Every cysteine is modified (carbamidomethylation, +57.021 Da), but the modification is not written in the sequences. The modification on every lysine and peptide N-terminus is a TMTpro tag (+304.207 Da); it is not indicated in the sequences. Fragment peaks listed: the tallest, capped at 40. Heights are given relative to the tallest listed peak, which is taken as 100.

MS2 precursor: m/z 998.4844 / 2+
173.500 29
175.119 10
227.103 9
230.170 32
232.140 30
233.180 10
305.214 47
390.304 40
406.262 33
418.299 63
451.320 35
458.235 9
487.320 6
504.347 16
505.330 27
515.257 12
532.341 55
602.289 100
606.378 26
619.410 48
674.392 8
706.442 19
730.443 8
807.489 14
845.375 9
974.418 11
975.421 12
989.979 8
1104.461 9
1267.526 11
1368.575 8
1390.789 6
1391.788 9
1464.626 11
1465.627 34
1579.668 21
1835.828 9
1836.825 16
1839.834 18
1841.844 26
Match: LNPTYEEQDSGPEGR
ID confidence: 0.99
Mods: only the fixed ones
Monoisotopic mass: 1994.9506 Da
Precursor mass error: +1.8 ppm
Share of listed intensity explained: 49%
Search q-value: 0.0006
Protein match: SH2 domain containing 5 (Sh2d5, A0A096MJD8)
Position in protein: 450-464
Taxon: Rattus norvegicus
Observed mass: 1994.954 Da
Order not fixed by the main ion series: P3-T4, Y5-E6, Q8-D9, P12-E13
Labelled peaks: [(175.119, "y1"), (232.140, "y2"), (458.235, "y4"), (515.257, "y5"), (602.289, "y6"), (845.375, "y8"), (974.418, "y9"), (1464.626, "y13"), (418.299, "b1"), (532.341, "b2"), (730.443, "b4"), (390.304, "a1"), (504.347, "a2"), (227.103, "int. PE"), (305.214, "tag ion"), (975.421, "y9 M+1")]

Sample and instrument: organism=Rattus norvegicus. The sample: material: whole brain. The proteins underwent trypsin digestion. Which instrument and fragmentation? Orbitrap Fusion and HCD.